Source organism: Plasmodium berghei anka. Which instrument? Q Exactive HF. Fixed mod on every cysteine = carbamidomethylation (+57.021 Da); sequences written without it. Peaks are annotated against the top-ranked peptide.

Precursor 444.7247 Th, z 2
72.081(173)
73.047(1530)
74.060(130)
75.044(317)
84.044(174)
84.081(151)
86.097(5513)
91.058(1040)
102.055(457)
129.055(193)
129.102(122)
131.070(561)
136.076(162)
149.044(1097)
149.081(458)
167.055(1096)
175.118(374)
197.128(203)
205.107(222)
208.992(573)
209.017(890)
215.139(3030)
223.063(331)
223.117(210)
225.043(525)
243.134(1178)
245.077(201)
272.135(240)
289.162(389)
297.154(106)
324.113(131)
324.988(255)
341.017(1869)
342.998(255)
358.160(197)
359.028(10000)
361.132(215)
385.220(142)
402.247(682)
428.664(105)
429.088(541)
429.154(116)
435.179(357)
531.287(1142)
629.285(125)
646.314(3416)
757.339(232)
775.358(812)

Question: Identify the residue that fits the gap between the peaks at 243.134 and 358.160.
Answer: A gap of 115.026 fits asparagine (N) with deamidation, residue mass 115.027.

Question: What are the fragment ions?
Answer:
  84.044 Imm-E-H2O
  86.097 Imm-L/I
  102.055 Imm-E
  175.118 y1
  215.139 a2
  243.134 b2
  358.160 b3
  385.220 y3-NH3
  402.247 y3
  531.287 y4
  629.285 y5-NH3
  646.314 y5
  757.339 y6-H2O
  775.358 y6

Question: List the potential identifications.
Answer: IEN[+0.9840]ENLR (near certain)

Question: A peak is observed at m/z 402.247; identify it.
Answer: At m/z 402.247 the ion is y3, which denotes the last 3 residues (NLR), charge 1+.